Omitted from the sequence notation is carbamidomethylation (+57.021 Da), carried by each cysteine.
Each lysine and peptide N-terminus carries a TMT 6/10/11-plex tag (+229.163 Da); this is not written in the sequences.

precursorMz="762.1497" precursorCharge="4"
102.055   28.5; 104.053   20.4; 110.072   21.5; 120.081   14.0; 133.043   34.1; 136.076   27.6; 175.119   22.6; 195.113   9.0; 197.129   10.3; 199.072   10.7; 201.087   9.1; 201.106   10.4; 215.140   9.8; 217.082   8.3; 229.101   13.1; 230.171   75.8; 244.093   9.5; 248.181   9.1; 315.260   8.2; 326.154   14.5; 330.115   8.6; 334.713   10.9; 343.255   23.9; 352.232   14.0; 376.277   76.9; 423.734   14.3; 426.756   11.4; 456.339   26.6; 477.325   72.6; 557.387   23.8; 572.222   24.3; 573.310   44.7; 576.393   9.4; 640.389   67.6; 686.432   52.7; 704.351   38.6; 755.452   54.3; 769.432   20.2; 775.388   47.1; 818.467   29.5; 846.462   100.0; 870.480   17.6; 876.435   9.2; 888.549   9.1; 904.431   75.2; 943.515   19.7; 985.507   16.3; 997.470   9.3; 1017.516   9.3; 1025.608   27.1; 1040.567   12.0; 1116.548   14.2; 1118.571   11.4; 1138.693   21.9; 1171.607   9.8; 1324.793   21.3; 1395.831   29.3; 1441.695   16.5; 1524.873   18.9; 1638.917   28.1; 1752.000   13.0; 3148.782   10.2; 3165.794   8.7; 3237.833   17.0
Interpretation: VEDM[Oxidation]AELTCLNEASVLHNLKER (high)
PTMs: oxidation on M4; Chemical formula: C123[13C]8H219N33[15N]2O43S2; Calculated monoisotopic mass: 3044.5677 Da; Explained intensity: 28%; Bonds covered: 10 of 21; Protein match: Myosin-9 (MYH9, P35579); Residues: 83-104; Taxon: Homo sapiens; Precursor neutral mass: 3044.570 Da; Order not shown by the fragments: V1-D3, M4-C9, S14-V15, N18-E21
Peak assignments:
102.055	imm. E
104.053	imm. M
110.072	imm. H
133.043	imm. C(cam)
175.119	y1
230.171	whole tag
573.310	b3
888.549	y5
1025.608	y6
1116.548	b8-H2O
1138.693	y7
1324.793	y9
1395.831	y10
1524.873	y11
1638.917	y12
1752.000	y13

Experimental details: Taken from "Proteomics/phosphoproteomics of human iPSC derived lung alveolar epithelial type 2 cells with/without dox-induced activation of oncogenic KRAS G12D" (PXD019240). Material from Homo sapiens was analysed. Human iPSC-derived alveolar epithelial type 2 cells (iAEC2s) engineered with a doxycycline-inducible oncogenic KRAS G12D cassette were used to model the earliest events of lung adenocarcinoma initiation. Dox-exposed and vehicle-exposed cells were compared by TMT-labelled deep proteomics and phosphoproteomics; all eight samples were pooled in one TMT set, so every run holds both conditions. Experimental condition: strain: iPSC line with NKX2-1 GFP and SFTPC tdTomato reporters; material: iPSC-derived alveolar epithelial type 2 cells; genotype: doxycycline-inducible KRAS G12D in AAVS1; extract: whole proteome; tmt mix: doxycycline vs vehicle. The sample was digested using trypsin. For these measurements the instrument was Q Exactive HF-X. Processing: isotope clusters collapsed and converted to charge 1; other peaks left as measured.